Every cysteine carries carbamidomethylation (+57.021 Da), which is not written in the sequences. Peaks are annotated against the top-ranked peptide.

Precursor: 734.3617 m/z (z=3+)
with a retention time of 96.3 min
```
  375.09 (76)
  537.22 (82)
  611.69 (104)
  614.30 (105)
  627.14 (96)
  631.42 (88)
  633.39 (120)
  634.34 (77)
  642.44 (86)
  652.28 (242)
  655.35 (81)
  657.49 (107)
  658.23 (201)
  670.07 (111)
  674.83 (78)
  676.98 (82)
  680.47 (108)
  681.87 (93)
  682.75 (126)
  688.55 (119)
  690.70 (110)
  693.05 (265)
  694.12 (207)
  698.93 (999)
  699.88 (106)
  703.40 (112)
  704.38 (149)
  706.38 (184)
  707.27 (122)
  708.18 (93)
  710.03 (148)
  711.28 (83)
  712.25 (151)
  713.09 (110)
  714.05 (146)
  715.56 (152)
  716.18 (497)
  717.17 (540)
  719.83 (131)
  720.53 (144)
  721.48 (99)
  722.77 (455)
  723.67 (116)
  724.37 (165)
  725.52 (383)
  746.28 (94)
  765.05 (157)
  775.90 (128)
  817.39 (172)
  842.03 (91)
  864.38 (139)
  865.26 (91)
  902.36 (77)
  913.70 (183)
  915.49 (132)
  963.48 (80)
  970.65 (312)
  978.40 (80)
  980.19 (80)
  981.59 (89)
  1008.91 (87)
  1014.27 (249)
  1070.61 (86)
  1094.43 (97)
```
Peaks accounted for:
375.09	y3
633.39	y5
693.05	b13^2+
746.28	y6
817.39	y7
864.38	b8
865.26	b8 M+1
963.48	y8-NH3
970.65	b18^2+
1014.27	b19^2+
1094.43	y9
Leading candidate: QSSLDSFVGSVNYALEELSR
ID confidence: fairly confident
PTMs: none | Molecular formula: C95H149N25O35 | Calculated mass: 2200.0648 Da | Share of listed intensity explained: 16% | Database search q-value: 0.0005 | Order not fixed by the main ion series: Q1-V8, G9-V11, N12-Y13

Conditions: Proteins were proteolysed with trypsin. The technique used to fragment the peptides was CID. MS2 resolution: low (0.5 m/z tolerance).